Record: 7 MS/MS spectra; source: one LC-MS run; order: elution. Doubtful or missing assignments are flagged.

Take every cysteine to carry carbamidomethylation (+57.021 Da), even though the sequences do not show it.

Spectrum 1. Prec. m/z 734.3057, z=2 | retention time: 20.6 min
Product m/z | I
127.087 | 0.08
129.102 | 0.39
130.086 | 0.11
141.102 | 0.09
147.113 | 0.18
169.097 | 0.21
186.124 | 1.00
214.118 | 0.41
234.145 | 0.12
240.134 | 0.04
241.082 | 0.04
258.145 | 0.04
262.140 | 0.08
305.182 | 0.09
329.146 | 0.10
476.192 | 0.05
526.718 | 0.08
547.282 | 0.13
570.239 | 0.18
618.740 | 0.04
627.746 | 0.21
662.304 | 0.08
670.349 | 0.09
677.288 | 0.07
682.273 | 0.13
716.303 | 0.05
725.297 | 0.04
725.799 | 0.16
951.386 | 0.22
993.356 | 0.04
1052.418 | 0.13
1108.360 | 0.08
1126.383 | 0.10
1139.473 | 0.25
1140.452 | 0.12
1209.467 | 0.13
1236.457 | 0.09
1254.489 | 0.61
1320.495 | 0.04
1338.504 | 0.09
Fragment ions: [(147.113, "y1"), (262.140, "y2"), (547.282, "y4"), (662.304, "y5"), (951.386, "y7"), (476.192, "y7^2"), (1052.418, "y8"), (526.718, "y8^2"), (1139.473, "y9"), (570.239, "y9^2"), (1254.489, "y10"), (627.746, "y10^2"), (677.288, "y11^2"), (214.118, "b2"), (329.146, "b3"), (129.102, "y1-18"), (130.086, "y1-17"), (1236.457, "y10-18"), (618.740, "y10-18^2"), (186.124, "a2"), (725.297, "parent-18^2"), (725.799, "parent-17^2")]
What it could be:
1. NVDSTCEDREDK	0.99

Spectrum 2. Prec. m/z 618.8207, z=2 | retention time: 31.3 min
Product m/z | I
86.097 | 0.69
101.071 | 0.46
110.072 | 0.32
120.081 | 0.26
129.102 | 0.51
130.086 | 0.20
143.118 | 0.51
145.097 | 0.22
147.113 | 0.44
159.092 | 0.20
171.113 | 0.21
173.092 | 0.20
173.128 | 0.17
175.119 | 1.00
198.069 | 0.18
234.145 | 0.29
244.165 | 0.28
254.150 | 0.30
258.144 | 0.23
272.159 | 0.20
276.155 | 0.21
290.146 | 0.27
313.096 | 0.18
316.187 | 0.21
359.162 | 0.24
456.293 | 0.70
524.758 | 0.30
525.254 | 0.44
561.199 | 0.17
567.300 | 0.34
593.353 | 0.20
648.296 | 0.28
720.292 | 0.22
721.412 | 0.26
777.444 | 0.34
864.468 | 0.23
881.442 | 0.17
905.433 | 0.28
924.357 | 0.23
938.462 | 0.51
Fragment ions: [(175.119, "y1"), (456.293, "y4"), (593.353, "y5"), (721.412, "y7"), (881.442, "y8"), (938.462, "y9"), (171.113, "b2"), (525.254, "y10-17^2"), (143.118, "a2"), (86.097, "imm L/I"), (101.071, "imm Q"), (110.072, "imm H")]
What it could be:
1. AVQGCGAHPAIR	0.90

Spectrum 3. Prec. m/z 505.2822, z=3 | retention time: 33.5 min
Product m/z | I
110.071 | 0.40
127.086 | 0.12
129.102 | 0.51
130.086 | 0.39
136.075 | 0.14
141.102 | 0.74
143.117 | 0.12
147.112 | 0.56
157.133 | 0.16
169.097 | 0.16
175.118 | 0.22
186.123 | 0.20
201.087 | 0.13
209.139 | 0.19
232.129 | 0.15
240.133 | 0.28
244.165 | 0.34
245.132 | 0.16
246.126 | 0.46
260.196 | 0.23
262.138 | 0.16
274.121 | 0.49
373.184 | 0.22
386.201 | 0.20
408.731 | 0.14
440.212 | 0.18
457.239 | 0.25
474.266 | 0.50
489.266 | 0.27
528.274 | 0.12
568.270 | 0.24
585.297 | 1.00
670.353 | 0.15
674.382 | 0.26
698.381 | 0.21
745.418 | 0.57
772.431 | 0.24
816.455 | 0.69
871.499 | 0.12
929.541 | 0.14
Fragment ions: [(147.112, "y1"), (262.138, "y2"), (585.297, "y5"), (698.381, "y6"), (816.455, "b6"), (408.731, "b6^2"), (929.541, "b7"), (129.102, "y1-18"), (130.086, "y1-17"), (568.270, "y5-17"), (110.071, "imm H")]
What it could be:
1. KMWTRLIVHSDK	0.90

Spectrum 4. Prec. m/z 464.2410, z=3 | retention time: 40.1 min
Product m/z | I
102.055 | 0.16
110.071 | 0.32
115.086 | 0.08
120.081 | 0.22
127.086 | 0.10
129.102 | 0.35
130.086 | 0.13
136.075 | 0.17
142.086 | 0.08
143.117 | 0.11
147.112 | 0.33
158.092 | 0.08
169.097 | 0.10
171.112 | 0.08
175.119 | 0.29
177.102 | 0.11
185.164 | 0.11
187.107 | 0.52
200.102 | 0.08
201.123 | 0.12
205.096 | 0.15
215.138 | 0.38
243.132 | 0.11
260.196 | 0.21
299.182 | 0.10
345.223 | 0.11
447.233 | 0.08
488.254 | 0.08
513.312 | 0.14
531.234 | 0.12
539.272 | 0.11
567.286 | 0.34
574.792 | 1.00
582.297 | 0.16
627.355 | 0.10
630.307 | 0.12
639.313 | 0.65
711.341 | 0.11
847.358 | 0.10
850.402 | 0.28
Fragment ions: [(175.119, "y1"), (567.286, "y5"), (850.402, "y8"), (539.272, "y10^2"), (574.792, "y11^2"), (639.313, "y12^2"), (243.132, "b2"), (158.092, "y1-17"), (630.307, "y12-18^2"), (215.138, "a2"), (169.097, "internal PA"), (299.182, "internal AAR"), (102.055, "imm E"), (136.075, "imm Y")]
What it could be:
1. LEAARPADAGTYR	0.99

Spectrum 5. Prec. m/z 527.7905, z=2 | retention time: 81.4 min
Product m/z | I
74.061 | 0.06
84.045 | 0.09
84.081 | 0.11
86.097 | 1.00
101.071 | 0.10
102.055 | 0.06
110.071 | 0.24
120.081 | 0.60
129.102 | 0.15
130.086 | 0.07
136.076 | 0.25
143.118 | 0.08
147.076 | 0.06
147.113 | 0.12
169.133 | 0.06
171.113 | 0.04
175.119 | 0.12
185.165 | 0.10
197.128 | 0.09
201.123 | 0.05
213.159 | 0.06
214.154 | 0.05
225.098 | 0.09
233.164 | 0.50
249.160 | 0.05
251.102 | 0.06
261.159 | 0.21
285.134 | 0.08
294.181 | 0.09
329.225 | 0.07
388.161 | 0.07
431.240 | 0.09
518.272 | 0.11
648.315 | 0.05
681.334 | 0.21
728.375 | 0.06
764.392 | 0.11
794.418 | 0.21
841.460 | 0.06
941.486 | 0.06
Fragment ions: [(147.113, "y1"), (294.181, "y2"), (431.240, "y3"), (518.272, "y4"), (681.334, "y5"), (794.418, "y6"), (941.486, "y7"), (261.159, "b2"), (129.102, "y1-18"), (130.086, "y1-17"), (233.164, "a2"), (225.098, "internal SH"), (251.102, "internal YS"), (285.134, "internal HF"), (388.161, "internal YSH"), (84.081, "imm K-17"), (86.097, "imm L/I"), (110.071, "imm H"), (120.081, "imm F"), (136.076, "imm Y")]
What it could be:
1. LFIYSHFK	0.99

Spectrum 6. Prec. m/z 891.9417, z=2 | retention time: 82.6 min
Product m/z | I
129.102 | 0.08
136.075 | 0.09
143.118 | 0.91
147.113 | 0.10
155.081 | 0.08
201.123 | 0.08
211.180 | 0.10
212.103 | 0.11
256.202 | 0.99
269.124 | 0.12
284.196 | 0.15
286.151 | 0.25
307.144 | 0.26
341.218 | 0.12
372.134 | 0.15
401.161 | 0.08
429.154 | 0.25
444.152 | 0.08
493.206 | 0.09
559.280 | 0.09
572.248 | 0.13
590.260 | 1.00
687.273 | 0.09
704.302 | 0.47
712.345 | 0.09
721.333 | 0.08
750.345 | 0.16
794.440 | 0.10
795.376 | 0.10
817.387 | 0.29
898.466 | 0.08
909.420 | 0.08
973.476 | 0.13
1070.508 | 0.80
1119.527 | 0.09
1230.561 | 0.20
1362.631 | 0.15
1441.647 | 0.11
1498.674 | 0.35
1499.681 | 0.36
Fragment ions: [(1119.527, "y10"), (1362.631, "y12"), (1499.681, "y13"), (750.345, "y13^2"), (284.196, "b3"), (143.118, "a2"), (256.202, "a3")]
What it could be:
1. GLLHGWSQSSTEEVPR	0.60

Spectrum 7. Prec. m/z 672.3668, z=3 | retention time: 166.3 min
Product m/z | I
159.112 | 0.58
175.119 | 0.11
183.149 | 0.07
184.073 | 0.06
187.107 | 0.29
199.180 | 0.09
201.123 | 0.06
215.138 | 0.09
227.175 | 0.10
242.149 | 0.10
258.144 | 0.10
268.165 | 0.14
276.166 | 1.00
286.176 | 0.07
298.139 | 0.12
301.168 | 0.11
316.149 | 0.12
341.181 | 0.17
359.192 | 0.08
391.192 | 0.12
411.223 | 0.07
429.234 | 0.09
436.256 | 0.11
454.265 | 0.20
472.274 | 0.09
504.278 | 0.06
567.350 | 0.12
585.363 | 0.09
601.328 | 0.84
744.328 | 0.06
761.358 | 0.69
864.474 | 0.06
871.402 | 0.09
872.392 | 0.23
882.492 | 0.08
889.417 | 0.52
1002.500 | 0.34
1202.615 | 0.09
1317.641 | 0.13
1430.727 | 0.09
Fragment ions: [(175.119, "y1"), (276.166, "y2"), (391.192, "y3"), (504.278, "y4"), (601.328, "y5"), (301.168, "y5^2"), (761.358, "y6"), (889.417, "y7"), (1002.500, "y8"), (1202.615, "y10"), (1317.641, "y11"), (1430.727, "y12"), (187.107, "b2"), (258.144, "b3"), (359.192, "b4"), (472.274, "b5"), (585.363, "b6"), (744.328, "y6-17"), (871.402, "y7-18"), (872.392, "y7-17"), (341.181, "b4-18"), (454.265, "b5-18"), (567.350, "b6-18"), (882.492, "b9-18"), (159.112, "a2"), (199.180, "internal LI-28"), (201.123, "internal SL"), (215.138, "internal TL"), (227.175, "internal LI"), (242.149, "internal LQ"), (268.165, "internal ATL-18"), (286.176, "internal ATL"), (298.139, "internal LDS-18"), (316.149, "internal LDS"), (429.234, "internal ILDS")]
What it could be:
1. SVATLILDSLLQCPIDTR	0.99

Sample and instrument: The sample analysed here came from Mus musculus. Recorded for this sample: genotype: wild type. The protease here was trypsin. MS/MS on Q Exactive Plus, fragmentation by HCD.